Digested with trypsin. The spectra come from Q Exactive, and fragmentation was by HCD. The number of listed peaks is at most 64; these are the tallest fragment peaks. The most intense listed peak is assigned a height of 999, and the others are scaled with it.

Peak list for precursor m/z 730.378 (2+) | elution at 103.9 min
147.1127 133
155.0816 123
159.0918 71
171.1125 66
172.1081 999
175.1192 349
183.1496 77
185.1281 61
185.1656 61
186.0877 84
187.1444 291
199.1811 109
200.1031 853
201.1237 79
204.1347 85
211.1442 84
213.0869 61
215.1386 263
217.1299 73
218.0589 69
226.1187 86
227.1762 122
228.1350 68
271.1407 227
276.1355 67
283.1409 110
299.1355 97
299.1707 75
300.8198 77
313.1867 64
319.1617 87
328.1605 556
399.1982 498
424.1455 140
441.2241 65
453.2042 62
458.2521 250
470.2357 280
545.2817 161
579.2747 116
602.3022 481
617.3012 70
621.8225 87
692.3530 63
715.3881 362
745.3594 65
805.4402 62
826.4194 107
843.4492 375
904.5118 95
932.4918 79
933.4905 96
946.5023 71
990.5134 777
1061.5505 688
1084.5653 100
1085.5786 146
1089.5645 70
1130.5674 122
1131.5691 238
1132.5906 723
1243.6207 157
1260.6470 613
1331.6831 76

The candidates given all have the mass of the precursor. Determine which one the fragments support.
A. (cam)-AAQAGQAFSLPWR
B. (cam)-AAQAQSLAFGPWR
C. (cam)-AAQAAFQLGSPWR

Candidate C, (cam)-AAQAAFQLGSPWR.

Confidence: very likely, 90%
Fragment assignments:
ion	m/z
Imm-W	159.0918
int LG	171.1125
a2	172.1081
y1	175.1192
b2	200.1031
int AQA	271.1407
int FQ	276.1355
int QLG	299.1707
b3	328.1605
b4	399.1982
y3-NH3	441.2241
b5-NH3	453.2042
y3	458.2521
b5	470.2357
y4	545.2817
y5	602.3022
b6	617.3012
y11-H2O++	621.8225
y6	715.3881
b7	745.3594
y7-NH3	826.4194
y7	843.4492
y8	990.5134
y9	1061.5505
y10	1132.5906
y11-NH3	1243.6207
y11	1260.6470
y12	1331.6831